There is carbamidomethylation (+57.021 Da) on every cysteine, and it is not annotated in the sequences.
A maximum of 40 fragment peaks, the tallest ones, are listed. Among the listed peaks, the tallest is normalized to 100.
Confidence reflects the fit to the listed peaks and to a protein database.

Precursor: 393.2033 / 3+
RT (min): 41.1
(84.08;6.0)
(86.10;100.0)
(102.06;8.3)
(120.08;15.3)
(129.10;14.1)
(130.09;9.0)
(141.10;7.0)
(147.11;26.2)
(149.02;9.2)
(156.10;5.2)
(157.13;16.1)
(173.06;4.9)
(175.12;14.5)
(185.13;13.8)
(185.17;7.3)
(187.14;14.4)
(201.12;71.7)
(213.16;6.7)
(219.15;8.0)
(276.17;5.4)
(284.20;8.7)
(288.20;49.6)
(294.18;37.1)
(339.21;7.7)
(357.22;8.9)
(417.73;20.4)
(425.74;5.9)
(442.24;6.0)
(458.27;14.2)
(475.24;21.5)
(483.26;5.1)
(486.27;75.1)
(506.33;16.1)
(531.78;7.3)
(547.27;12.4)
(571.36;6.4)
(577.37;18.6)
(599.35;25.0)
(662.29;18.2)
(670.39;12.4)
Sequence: DIDGAFRDLR (prob. 0.99)
Elemental formula: C50H80N16O17
Precursor mass error: -0.6 ppm
Explained intensity: 41%
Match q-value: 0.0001
Neutral mass: 1176.588 Da
Stretches of unproven order: G4-D8
Explained peaks:
86.10: L/I immonium
120.08: F immonium
173.06: internal DG
175.12: y1
201.12: a2
288.20: y2
417.73: y7 2+
475.24: y8 2+
531.78: y9 2+
Another precursor seems to contribute: RVTEIAIVFK [z=3] - y1 147.11, y2 294.18, b3 357.22, b4 486.27, y4 506.33, y5 577.37, b5 599.35, b6 670.39

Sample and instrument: Sample organism: Frankia alni ACN14a. Recorded for this sample: strain: ACN14a. Digested with trypsin. The spectra were recorded on Q Exactive.